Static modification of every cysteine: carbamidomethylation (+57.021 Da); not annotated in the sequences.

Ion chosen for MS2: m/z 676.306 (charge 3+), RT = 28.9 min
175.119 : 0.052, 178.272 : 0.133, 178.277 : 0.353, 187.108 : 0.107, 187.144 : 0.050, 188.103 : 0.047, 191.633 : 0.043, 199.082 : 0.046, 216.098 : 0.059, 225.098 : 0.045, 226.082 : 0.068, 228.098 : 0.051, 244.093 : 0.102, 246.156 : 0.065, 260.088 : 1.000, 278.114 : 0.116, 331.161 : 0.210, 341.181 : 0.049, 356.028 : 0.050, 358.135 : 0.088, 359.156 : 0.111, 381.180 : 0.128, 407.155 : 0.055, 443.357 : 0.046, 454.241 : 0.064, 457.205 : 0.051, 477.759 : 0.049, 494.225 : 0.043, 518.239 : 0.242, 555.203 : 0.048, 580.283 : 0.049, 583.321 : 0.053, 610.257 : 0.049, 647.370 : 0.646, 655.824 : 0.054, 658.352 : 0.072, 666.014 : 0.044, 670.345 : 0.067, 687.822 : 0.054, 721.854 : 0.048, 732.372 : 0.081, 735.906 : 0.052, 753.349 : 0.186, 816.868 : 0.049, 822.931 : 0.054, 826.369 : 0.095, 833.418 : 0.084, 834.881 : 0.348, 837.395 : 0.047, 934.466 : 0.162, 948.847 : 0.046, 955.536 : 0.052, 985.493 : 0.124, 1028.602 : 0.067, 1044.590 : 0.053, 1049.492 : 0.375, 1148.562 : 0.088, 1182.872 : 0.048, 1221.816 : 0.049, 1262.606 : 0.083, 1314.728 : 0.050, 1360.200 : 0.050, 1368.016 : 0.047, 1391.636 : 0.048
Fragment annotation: y3 381.18; y4 518.24; y6 732.37; y7 833.42; y8 934.47; y9 1049.49; y10 1148.56; y11 1262.61; y12 1391.64; y13^2 753.35; y14^2 834.88; b3 260.09; b4 359.16; y4-CH4SO 454.24; y9-CH4SO 985.49; y14-NH3^2 826.37; a4 331.16; internal NE-CO 216.10; internal NE-H2O 226.08; internal NE 244.09; internal YN 278.11; internal NEN 358.14; internal YNE 407.16; internal NENV 457.21
Candidates:
1. SGDVYNENVDTTTLHM[Oxidation]SK 0.99
Modified residues: oxidation on M16 | Elemental formula: C83H131N23O34S | Calculated mass: 2025.8949 Da | Intensity explained: 56% | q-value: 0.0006 | Protein's organism: Saccharomyces cerevisiae | Precursor neutral mass: 2025.896 Da | Order not shown by the fragments: S1-D3, T13-L14, M16-K18

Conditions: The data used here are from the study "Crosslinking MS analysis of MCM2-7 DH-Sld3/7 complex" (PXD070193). The sample was prepared from Saccharomyces cerevisiae. Experimental condition: run type: fraction series; material: purified MCM2-7 double hexamer-Sld3/Sld7 protein complex; treatment: BS3 crosslinking; dose: 5 mM BS3; extract: tryptic peptides, size exclusion enriched crosslinked peptides; fraction: SEC fraction 10. Protease: trypsin. The peptides were measured on Orbitrap Fusion Lumos.